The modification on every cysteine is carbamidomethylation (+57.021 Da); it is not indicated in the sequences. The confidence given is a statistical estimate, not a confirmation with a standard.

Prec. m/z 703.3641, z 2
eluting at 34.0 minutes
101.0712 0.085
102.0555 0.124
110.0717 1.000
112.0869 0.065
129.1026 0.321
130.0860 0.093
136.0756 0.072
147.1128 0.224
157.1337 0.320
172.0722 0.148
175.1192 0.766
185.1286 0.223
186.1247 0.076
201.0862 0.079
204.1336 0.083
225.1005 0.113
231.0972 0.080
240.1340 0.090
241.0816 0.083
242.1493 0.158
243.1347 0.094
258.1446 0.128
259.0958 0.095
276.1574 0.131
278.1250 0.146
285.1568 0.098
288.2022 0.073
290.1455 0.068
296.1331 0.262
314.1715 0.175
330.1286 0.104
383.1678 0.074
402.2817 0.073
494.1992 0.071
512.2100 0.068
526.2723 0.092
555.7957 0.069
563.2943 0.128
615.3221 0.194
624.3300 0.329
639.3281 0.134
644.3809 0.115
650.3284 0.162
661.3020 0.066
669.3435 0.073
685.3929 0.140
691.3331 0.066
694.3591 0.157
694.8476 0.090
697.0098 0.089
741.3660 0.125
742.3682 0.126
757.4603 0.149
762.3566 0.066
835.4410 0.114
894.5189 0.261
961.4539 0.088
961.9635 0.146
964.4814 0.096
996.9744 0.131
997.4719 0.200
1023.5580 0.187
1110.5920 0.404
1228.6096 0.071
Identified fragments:
101.0712 → immonium Q
102.0555 → immonium E
110.0717 → immonium H
112.0869 → immonium R-NH3
175.1192 → y1
225.1005 → int. HS
243.1347 → int. LE
278.1250 → b3-H2O
288.2022 → y2
296.1331 → b3
383.1678 → b4
494.1992 → b5-H2O
512.2100 → b5
555.7957 → y9^2
615.3221 → y10-H2O^2
624.3300 → y10^2
644.3809 → y5
694.3591 → precursor-H2O^2
694.8476 → precursor-NH3^2
757.4603 → y6
762.3566 → b7
894.5189 → y7
1023.5580 → y8
1110.5920 → y9
Rank 1: SAHSEHLEQVIR
ID confidence: 0.99
Modifications: none | Elemental formula: C59H96N20O20 | Precursor mass error: +1.9 ppm | Bond coverage: 8 of 11 | Protein: MICOS complex subunit MIC60-1 (immt-1, Q22505) | Location: 418-429 | Organism: Caenorhabditis elegans | Measured neutral mass: 1404.714 Da | Specificity: one end was not made by the enzyme | Residues whose order the peaks leave open: S1-A2, E8-V10

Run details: The study's record names Caenorhabditis elegans and Homo sapiens. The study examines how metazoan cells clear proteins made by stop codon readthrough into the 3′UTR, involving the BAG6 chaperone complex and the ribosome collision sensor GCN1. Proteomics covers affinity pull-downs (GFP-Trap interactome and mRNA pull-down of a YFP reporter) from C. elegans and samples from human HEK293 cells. The digesting enzyme was trypsin. Run on Q Exactive HF, fragmented with HCD.